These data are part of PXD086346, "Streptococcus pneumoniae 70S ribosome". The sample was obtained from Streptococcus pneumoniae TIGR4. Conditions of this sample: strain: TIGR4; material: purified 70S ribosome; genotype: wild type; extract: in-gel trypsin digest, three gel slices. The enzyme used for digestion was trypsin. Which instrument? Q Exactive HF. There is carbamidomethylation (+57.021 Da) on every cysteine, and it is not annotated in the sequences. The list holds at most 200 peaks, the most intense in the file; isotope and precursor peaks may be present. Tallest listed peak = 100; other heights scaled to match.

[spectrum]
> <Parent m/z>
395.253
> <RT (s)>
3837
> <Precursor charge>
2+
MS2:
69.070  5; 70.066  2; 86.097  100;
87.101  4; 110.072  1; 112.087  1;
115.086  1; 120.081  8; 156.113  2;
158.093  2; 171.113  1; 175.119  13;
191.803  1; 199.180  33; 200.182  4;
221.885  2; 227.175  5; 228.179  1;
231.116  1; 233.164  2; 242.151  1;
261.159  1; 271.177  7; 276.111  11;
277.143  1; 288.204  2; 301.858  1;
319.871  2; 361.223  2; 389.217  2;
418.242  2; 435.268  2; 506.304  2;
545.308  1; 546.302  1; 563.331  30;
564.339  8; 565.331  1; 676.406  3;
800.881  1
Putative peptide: ILGAFLR, about even; alternatively IIGAFLR, about even
The sequence fits with Ile and with Leu.
Observed mass: 788.491 Da
Ion assignments (top candidate): 86.10 -> immonium L/I, 87.10 -> immonium L/I M+1, 112.09 -> immonium R-17, 120.08 -> immonium F, 158.09 -> y1-17, 171.11 -> internal LG, 175.12 -> y1, 199.18 -> a2, 200.18 -> a2 M+1, 227.18 -> b2, 228.18 -> b2 M+1, 233.16 -> internal FL-28, 242.15 -> internal LGA, 261.16 -> internal FL, 271.18 -> y2-17, 288.20 -> y2, 389.22 -> internal LGAF, 418.24 -> y3-17, 435.27 -> y3, 506.30 -> y4, 546.30 -> y5-17, 563.33 -> y5, 564.34 -> y5 M+1, 676.41 -> y6